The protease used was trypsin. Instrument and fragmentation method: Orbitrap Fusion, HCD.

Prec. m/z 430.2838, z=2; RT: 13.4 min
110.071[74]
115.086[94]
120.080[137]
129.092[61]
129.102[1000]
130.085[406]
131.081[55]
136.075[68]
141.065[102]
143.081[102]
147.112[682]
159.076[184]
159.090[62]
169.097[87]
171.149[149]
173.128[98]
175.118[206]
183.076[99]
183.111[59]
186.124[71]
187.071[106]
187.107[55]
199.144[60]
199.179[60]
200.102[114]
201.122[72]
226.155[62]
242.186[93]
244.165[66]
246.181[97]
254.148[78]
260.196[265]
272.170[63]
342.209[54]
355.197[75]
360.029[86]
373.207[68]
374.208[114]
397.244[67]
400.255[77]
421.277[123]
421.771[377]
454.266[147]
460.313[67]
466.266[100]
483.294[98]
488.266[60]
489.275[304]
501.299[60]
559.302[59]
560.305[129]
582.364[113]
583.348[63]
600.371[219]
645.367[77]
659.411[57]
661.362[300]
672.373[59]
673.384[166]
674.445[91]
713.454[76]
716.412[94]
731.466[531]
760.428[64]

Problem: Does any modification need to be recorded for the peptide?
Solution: No reportable modification.

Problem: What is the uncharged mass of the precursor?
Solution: Mass (neutral) 858.553 Da, computed as (m/z − 1.00728) × 2.

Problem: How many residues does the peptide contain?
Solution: Its length is 8 residues.

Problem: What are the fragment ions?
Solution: 147.112 y(1) +K; 260.196 y(2) +L; 460.313 y(4) +TV; 674.445 y(6) +TL; 731.466 y(7) +G; 186.124 b(2) +KG; 400.255 b(4) +TL; 501.299 b(5) +T; 600.371 b(6) +V; 713.454 b(7) +L; 129.102 y(1)-18; 130.085 y(1)-17; 242.186 y(2)-18; 169.097 b(2)-17; 483.294 b(5)-18; 582.364 b(6)-18; 583.348 b(6)-17; 421.277 p-18^2; 421.771 p-17^2; 373.207 internal GTLT

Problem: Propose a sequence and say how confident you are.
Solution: KGTLTVLK 0.99

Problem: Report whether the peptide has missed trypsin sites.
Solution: Count: 1. Location: after K1.

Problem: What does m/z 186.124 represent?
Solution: The signal at m/z 186.124 is annotated b(2): the first 2 residues (KG), charge 1+.

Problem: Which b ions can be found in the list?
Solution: b2, b4, b5, b6 and b7.